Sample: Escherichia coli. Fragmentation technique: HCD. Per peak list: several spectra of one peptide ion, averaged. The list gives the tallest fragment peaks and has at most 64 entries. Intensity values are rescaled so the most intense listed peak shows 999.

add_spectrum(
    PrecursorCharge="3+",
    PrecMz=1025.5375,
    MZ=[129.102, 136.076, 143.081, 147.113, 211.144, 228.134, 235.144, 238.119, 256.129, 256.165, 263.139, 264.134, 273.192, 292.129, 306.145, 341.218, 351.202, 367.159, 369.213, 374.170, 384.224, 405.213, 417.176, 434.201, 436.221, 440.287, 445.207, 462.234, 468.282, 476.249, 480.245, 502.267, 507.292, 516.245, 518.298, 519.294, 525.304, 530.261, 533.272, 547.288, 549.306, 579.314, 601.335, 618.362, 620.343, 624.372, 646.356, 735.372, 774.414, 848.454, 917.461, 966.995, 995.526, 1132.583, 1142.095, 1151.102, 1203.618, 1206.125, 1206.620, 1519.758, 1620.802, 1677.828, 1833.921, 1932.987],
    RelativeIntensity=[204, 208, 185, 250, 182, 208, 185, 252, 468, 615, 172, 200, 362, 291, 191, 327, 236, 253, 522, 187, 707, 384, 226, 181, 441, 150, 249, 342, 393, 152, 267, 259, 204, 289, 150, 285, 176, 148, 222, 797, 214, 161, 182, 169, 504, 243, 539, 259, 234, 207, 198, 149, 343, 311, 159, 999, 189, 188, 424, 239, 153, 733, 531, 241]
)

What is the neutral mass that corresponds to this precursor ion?
Computed: 3073.591 Da. Method: (m/z − 1.00728) × 3.

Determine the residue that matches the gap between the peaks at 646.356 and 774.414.
The spacing comes out at 128.058. That corresponds to glutamine (Q), residue mass 128.059.

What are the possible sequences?
AALQYVQPGTIVGVGTGSTAAHFIDALGTMK (confidence 0.99)

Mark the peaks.
129.102 y1-18
136.076 Y immonium
143.081 b2
147.113 y1
228.134 internal-VQ
235.144 internal-YV-28
238.119 internal-PGT-18
256.129 internal-PGT
256.165 b3
263.139 internal-YV
264.134 internal-QY-28
292.129 internal-QY
369.213 internal-PGTI
384.224 b4
405.213 internal-LQY
436.221 y4
468.282 internal-PGTIV
476.249 internal-ALQY
519.294 a5
525.304 internal-PGTIVG
530.261 b5-17
547.288 b5
549.306 y5
618.362 a6
620.343 y6
646.356 b6
735.372 y7
774.414 b7
848.454 y8
917.461 y19^2+
966.995 y20^2+
995.526 y9
1132.583 y10
1142.095 y24-18^2+
1151.102 y24^2+
1203.618 y11
1206.125 y25-18^2+
1206.620 y25-17^2+
1519.758 y15
1620.802 y16
1677.828 y17
1833.921 y19
1932.987 y20

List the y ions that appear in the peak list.
y1, y4, y5, y6, y7, y8, y9, y10, y11, y15, y16, y17, y19, y20 and y24.